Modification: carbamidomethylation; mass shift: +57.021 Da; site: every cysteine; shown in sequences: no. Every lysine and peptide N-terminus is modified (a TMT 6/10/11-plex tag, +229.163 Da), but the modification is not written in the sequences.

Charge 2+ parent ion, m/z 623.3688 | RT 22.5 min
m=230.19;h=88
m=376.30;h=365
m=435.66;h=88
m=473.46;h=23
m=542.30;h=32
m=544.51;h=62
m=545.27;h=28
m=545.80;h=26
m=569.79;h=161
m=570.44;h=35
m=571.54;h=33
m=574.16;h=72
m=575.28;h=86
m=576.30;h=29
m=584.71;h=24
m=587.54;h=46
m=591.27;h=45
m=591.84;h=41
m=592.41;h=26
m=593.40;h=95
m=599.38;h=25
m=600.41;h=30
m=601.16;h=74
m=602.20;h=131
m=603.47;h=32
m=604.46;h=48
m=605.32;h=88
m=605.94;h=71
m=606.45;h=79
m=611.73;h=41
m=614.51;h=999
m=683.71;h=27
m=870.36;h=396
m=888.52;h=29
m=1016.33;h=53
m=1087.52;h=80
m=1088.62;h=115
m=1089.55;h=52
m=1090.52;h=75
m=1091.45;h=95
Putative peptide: RSADNPK
ID confidence: very low, 35%
Other possibilities: something else, moderate, 65%
Precursor neutral mass: 1244.723 Da
Peak labels:
y1: 376.30
b6^2: 435.66
b3: 544.51
y3-NH3: 570.44
y3: 587.54
parent-H2O^2: 614.51
b6: 870.36

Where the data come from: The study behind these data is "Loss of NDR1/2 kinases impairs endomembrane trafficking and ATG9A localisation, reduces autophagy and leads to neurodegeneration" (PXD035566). Material from Mus musculus was analysed. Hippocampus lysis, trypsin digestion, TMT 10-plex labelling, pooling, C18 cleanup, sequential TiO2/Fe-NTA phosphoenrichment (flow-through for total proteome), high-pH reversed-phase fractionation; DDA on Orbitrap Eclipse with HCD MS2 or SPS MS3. Sample conditions: strain: C57BL/6J background; material: hippocampus; time: postnatal day 20; extract: total proteome (phospho-enrichment flow-through), high-pH reversed-phase fraction; tmt mix: 5 control and 5 Ndr1/2 double knockout hippocampi; fraction: high-pH fraction 4. For digestion, trypsin was used. Precursors were fragmented using CID; instrument: Orbitrap Eclipse. Fragment m/z values are accurate only to about 0.5.